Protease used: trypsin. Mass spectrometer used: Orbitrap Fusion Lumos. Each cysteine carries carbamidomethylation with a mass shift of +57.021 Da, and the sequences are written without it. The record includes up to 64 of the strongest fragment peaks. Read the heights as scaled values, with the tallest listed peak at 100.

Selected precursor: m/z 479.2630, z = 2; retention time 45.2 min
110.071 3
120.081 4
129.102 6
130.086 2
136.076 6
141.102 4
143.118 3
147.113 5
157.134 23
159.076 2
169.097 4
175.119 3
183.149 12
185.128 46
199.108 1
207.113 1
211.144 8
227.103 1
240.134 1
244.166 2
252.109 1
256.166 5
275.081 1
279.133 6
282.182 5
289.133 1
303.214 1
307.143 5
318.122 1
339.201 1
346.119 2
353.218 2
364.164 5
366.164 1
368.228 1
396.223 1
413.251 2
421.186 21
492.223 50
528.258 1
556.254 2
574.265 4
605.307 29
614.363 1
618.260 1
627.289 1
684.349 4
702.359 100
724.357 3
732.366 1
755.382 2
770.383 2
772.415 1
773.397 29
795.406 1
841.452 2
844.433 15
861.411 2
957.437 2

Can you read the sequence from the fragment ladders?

A neutral mass of 956.511 Da follows from the precursor at m/z 479.2630 with charge 2+.

y ladder, read from the C-terminal end, beginning with water plus a proton (19.018):
y1 147.113: +128.095 = K
y2 307.143: +160.030 = C(+57.02)
y3 364.164: +57.021 = G
y4 421.186: +57.022 = G
y5 492.223: +71.037 = A
y6 605.307: +113.084 = L/I
y7 702.359: +97.052 = P
y8 773.397: +71.038 = A
y9 844.433: +71.036 = A
Interval from the last y ion to the full peptide (MH+): 113.09 = L/I

b fragments, read from the N-terminus, starting with one proton (1.007):
b2 185.128: +184.121 = possibly A + L/I
b3 256.166: +71.038 = A
b4 353.218: +97.052 = P

The matched peptide is LAAPLAGGCK, calculated mass 956.511 Da. The mass differences alone cannot distinguish L from I.

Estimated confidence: 99%
Peak assignments:
ion	m/z
y(1)	147.113
y(2)	307.143
y(3)	364.164
y(4)	421.186
y(5)	492.223
y(6)	605.307
y(7)	702.359
y(8)	773.397
y(9)	844.433
b(2)	185.128
b(3)	256.166
b(4)	353.218
y(1)-18	129.102
y(1)-17	130.086
y(2)-18	289.133
a(2)	157.134
internal-AP-28	141.102
internal-AP	169.097
internal-PL-28	183.149
internal-PL	211.144
internal-AAP	240.134
internal-GGC	275.081
internal-APL	282.182
internal-PLAG	339.201
internal-AGGC	346.119
internal-PLAGG	396.223
internal-PLAGGC	556.254